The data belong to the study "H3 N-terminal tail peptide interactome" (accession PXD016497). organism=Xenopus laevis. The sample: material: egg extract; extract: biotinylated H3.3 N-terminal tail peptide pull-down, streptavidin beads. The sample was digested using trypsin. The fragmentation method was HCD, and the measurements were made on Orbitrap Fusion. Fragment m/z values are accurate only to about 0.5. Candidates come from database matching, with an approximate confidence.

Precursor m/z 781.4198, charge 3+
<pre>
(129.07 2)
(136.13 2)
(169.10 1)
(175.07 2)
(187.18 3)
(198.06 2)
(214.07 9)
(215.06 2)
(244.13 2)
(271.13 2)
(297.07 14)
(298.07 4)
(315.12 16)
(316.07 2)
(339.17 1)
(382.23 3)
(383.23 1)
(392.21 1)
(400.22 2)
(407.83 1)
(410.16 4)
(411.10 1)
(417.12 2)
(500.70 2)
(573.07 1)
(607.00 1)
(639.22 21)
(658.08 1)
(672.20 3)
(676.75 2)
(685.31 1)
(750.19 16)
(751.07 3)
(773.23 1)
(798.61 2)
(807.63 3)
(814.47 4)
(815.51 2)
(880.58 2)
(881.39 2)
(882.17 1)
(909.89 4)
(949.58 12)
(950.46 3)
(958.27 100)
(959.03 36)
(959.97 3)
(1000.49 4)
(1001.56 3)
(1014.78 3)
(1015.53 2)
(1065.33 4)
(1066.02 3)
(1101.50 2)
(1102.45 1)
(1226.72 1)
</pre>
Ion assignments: y1 +R (175.07); y7 (814.47); y14²⁺ (750.19); y15²⁺ +D (807.63); y18²⁺ +PGF (958.27); y18³⁺ (639.22); y19²⁺ +I (1014.78); y20²⁺ +T (1065.33); b2 +VN (214.07); b3 +T (315.12); b3-H2O (297.07); b4-H2O (410.16); a4 (400.22); b4-H2O 13C (411.10); y7 13C (815.51)
Peptide call: VNTIPGFDGVVKDADEAVRIAR
Confidence: 0.99
Modified residues: none
Molecular formula: C102H168N30O33
Theoretical neutral mass: 2341.2390 Da
Source protein: Propionyl-CoA carboxylase alpha chain, mitochondrial (pcca.L, A0A1L8HH71)
Residues: 185-206
Observed mass: 2341.238 Da
Residues the ladder does not order: V1-N2, P5-F7, G9-D15, E16-A21